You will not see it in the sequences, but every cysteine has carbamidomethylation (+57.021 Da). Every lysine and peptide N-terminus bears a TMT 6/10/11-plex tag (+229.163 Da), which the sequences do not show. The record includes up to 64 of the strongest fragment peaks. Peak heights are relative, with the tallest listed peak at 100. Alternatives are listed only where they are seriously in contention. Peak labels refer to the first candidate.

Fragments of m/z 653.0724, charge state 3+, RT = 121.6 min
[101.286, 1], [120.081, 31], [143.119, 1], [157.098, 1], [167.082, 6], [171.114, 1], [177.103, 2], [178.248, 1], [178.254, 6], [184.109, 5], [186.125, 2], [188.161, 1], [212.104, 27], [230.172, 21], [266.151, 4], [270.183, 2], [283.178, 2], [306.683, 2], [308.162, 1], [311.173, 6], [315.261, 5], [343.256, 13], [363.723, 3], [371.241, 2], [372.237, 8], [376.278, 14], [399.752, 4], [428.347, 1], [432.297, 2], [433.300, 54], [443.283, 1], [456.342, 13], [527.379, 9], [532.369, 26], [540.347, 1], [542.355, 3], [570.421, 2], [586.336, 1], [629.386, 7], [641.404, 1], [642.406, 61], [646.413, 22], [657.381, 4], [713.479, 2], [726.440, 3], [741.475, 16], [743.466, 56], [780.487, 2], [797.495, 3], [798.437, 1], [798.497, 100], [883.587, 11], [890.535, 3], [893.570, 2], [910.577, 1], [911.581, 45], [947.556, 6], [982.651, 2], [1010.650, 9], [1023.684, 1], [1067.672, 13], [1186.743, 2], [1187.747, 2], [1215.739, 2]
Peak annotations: {"376.278": "y1", "433.300": "y2", "532.369": "y3", "646.413": "y4", "743.466": "y5", "372.237": "y5++", "890.535": "y6", "947.556": "y7", "343.256": "b1", "456.342": "b2", "527.379": "b3", "642.406": "b4", "741.475": "b5", "798.497": "b6", "911.581": "b7", "1010.650": "b8", "1067.672": "b9", "629.386": "y4-NH3", "726.440": "y5-NH3", "363.723": "y5-NH3++", "780.487": "b6-H2O", "893.570": "b7-H2O", "315.261": "a1", "428.347": "a2", "713.479": "a5", "883.587": "a7", "982.651": "a8", "143.119": "int GL-CO", "157.098": "int VG", "171.114": "int GL", "184.109": "int PN-CO", "212.104": "int PN", "270.183": "int VGL", "311.173": "int PNV", "120.081": "imm. F", "230.172": "intact tag"}
Assignment: LLADVGLVGFPNVGK, almost certain, 99%
Modified residues: only the fixed ones
Elemental formula: C86[13C]8H155N19[15N]2O23
Calculated mass: 1956.1814 Da
Precursor mass error: +7.1 ppm
Intensity explained: 91%
Bonds covered: 14 of 14
From protein: GTPase Obg (obg, B8FUR9)
Location: 157-171
Taxon: Desulfitobacterium hafniense
Observed mass: 1956.195 Da

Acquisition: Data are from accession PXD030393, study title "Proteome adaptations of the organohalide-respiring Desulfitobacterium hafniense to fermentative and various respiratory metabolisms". The analysed material came from Desulfitobacterium hafniense DCB-2. For digestion, trypsin was used. Which instrument and fragmentation? Orbitrap Fusion Lumos and HCD.